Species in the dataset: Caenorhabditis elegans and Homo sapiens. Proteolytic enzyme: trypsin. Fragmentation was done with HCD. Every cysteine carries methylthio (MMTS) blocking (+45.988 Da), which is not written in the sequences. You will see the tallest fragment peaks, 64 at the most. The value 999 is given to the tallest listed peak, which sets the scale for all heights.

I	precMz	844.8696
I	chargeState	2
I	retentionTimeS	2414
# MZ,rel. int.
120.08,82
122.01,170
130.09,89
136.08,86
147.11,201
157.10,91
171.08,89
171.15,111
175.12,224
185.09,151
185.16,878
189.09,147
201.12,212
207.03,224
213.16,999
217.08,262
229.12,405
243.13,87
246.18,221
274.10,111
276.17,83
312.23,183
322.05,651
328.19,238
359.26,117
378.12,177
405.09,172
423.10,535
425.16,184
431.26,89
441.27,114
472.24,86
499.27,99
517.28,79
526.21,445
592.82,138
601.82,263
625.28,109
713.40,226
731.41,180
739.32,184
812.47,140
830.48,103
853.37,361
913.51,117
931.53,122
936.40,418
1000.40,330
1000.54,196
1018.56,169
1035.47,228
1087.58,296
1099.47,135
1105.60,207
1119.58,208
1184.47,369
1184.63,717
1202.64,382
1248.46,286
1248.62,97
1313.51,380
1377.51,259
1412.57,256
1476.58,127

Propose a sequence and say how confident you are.
1) LVVECVM(ox)NNVTCTR, very high, 99%

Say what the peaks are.
y1 at 175.12, y2 at 276.17, y3 at 425.16, y4 at 526.21, y5 at 625.28, y6 at 739.32, y7 at 853.37, y8 at 1000.40, y9 at 1099.47, y10 at 1248.46, y11 at 1377.51, y12 at 1476.58, b2 at 213.16, b3 at 312.23, b4 at 441.27, y8-CH4SO at 936.40, y9-CH4SO at 1035.47, y10-CH4SO at 1184.47, y11-CH4SO at 1313.51, y12-CH4SO at 1412.57, a2 at 185.16, int(VVE) at 328.19, int(VEC) at 378.12

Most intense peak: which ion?
The peak at m/z 213.16 comes from b2, that is, the first 2 residues (LV), charge 1+.

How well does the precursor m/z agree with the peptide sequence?
The deviation from the calculated m/z of 844.8685 is +1.3 ppm.

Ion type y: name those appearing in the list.
y1, y2, y3, y4, y5, y6, y7, y8, y9, y10, y11 and y12.

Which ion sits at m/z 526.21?
It is y4 at m/z 526.21: the last 4 residues (TCTR), charge 1+.